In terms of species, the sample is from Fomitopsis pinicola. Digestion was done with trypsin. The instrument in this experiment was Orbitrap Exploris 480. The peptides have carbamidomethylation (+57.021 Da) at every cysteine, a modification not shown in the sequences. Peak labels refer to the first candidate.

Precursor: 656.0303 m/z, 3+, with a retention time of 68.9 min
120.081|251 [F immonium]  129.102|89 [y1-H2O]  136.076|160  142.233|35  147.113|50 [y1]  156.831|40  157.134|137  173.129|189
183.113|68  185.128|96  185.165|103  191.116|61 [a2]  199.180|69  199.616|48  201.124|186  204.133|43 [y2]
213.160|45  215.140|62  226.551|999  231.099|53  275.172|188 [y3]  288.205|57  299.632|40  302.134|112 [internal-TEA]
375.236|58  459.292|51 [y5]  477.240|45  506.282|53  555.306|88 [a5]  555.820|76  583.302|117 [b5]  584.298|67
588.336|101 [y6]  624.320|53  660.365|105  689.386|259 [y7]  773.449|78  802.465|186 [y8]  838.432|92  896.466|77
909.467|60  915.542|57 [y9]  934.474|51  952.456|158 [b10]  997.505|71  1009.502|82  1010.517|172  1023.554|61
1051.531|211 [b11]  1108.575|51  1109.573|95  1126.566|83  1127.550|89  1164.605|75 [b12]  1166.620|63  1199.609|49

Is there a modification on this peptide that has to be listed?
None to report.

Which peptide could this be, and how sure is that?
FANLHPGGTGVLLTEAIAGK [0.99]

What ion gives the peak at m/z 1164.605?
The m/z 1164.605 peak is b12, meaning the first 12 residues (FANLHPGGTGVL), charge 1+.

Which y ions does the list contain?
y1, y2, y3, y5, y6, y7, y8 and y9.

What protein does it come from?
Cytochrome b5 heme-binding domain-containing protein (FOMPIDRAFT_1028852, S8FPH1, Fomitopsis schrenkii), residues 36 to 55.

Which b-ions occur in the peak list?
b5, b10, b11 and b12.